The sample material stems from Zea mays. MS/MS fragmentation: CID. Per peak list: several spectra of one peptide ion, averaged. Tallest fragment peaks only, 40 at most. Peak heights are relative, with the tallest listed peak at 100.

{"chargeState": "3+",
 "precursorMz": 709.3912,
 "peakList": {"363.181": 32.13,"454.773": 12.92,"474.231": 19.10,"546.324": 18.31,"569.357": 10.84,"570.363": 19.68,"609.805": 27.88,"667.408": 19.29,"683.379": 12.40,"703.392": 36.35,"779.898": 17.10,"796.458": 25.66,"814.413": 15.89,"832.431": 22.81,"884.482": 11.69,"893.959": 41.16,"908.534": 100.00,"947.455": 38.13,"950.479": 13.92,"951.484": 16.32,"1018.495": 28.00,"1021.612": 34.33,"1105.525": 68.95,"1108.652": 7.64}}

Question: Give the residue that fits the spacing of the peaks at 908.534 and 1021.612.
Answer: Taking the difference yields 113.078, in agreement with leucine or isoleucine (L/I), residue mass 113.084.

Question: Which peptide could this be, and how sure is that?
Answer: LLDKVPELISADENLLDTK (99%)

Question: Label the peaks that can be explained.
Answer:
ion	m/z
y3	363.181
b8 2+	454.773
y8 2+	474.231
b10-NH3 2+	546.324
b5	569.357
y11 2+	609.805
y6	703.392
y7-H2O	814.413
y7	832.431
b8	908.534
y8	947.455
y17 2+	950.479
y9	1018.495
b9	1021.612
y10	1105.525
b10	1108.652